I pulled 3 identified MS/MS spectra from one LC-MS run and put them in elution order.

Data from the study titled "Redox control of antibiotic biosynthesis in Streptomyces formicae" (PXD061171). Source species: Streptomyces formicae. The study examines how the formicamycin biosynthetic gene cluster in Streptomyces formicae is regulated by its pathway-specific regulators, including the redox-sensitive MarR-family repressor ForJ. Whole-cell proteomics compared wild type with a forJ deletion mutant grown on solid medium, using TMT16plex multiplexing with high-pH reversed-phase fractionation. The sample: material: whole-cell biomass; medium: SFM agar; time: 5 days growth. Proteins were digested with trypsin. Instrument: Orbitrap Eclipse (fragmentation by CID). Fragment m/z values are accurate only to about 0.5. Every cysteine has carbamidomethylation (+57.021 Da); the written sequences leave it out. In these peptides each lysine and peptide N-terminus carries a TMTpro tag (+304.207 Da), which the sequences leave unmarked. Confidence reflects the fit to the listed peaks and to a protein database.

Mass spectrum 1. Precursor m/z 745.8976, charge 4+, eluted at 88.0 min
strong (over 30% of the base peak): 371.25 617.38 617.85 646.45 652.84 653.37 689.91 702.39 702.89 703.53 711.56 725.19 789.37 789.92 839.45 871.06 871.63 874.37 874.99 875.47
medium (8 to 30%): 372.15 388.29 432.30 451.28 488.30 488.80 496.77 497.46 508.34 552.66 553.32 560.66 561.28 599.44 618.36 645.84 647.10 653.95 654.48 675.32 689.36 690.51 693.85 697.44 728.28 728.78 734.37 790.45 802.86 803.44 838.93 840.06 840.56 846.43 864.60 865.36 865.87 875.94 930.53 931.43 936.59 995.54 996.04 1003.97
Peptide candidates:
1. MEANLEQLAVAESWEN[Deamidated]GKPVR (strong, 90%)
Monoisotopic mass: 2979.5621 Da | Precursor mass error: -0.3 ppm | Bonds covered: 5 of 20 | Protein: Aldehyde dehydrogenase (KY5_0560, A0A291Q245) | Species: Streptomyces formicae | Order not shown by the fragments: M1-L8, A11-G17, P19-R21
Peak labels: {"y3": 371.25, "b10^2": 702.39, "y11^2": 789.37, "y4": 803.44, "y12^2": 839.45, "b5-NH3 or b13^2": 846.43, "y13^2": 874.37}

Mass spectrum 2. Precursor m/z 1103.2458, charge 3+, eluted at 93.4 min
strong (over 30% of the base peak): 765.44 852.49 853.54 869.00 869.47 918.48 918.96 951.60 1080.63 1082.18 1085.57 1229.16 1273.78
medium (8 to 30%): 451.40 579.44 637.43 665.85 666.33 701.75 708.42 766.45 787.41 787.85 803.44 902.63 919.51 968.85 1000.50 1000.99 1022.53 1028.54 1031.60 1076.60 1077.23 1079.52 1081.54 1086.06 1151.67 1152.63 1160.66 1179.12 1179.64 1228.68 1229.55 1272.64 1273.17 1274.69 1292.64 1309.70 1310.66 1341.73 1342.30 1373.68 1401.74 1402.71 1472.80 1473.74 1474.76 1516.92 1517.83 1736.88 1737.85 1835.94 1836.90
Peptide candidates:
1. VSVNVVEELGADGYVYGTAEVSGEQK (very strong, 99%)
Monoisotopic mass: 3306.7117 Da | Precursor mass error: +1.2 ppm | Bonds covered: 20 of 25 | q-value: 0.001 | Protein: Glycerol-3-phosphate ABC transporter, ATP-binding protein UgpC (KY5_3725, A0A291QBA0) | Species: Streptomyces formicae | Order not shown by the fragments: V1-V5, G10-A11
Peak labels: {"y1": 451.40, "y2": 579.44, "b9^2": 637.43, "y3": 708.42, "y4": 765.44, "y4 iso1": 766.45, "b13^2": 787.41, "b5": 803.44, "y5": 852.49, "y5 iso1": 853.54, "b14^2": 869.00, "b6": 902.63, "b15^2": 918.48, "y6": 951.60, "b16^2": 1000.50, "b17^2": 1028.54, "b7": 1031.60, "b18^2": 1079.52, "y7": 1080.63, "y7 iso1": 1081.54, "y8": 1151.67, "y8 iso1": 1152.63, "b8": 1160.66, "b20^2": 1179.12, "b21^2": 1228.68, "b22^2": 1272.64, "b9": 1273.78, "b9 iso1": 1274.69, "y10": 1309.70, "y10 iso1": 1310.66, "b11": 1401.74, "b11 iso1": 1402.71, "y11": 1472.80, "y11 iso1": 1473.74, "b12": 1516.92, "b14": 1736.88, "b14 iso1": 1737.85, "b15": 1835.94, "b15 iso1": 1836.90}

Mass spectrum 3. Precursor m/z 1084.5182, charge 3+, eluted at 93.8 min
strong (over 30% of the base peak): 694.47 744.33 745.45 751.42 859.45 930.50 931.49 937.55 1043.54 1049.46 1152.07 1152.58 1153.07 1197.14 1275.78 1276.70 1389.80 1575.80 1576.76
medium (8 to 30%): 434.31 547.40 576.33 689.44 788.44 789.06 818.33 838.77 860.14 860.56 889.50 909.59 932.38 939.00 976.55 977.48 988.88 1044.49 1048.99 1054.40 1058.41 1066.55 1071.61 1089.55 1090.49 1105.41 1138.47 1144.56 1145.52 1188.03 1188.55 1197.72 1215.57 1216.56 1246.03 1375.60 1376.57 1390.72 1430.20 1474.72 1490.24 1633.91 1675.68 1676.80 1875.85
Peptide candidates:
1. DGVIEASLWNWGN[Deamidated]GACATIADPNSAAER at M+1 (strong, 85%)
2. none of these (very weak, 15%)
Monoisotopic mass: 3249.5321 Da | Bonds covered: 15 of 27 | Protein: Secreted protein (KY5_7565, A0A291QM91) | Species: Streptomyces formicae | Order not shown by the fragments: D1-V3, E5-A6, G12-A15, P22-R28
Peak labels: {"b3": 576.33, "b4": 689.44, "y7": 744.33, "y7 iso1": 745.45, "b11^2": 788.44, "y17^2": 838.77, "y8": 859.45, "b6": 889.50, "y9": 930.50, "b7": 976.55, "b7 iso1": 977.48, "y19^2": 988.88, "y10": 1043.54, "y10 iso1": 1044.49, "b17^2": 1054.40, "b8-H2O": 1071.61, "b8": 1089.55, "b8 iso1": 1090.49, "y21^2": 1138.47, "y11": 1144.56, "y11 iso1": 1145.52, "b19-H2O^2": 1152.07, "y12": 1215.57, "y12 iso1": 1216.56, "b9": 1275.78, "b9 iso1": 1276.70, "y13": 1375.60, "b10": 1389.80, "b10 iso1": 1390.72, "b11": 1575.80, "b11 iso1": 1576.76, "y17": 1675.68, "y17 iso1": 1676.80, "b15": 1875.85}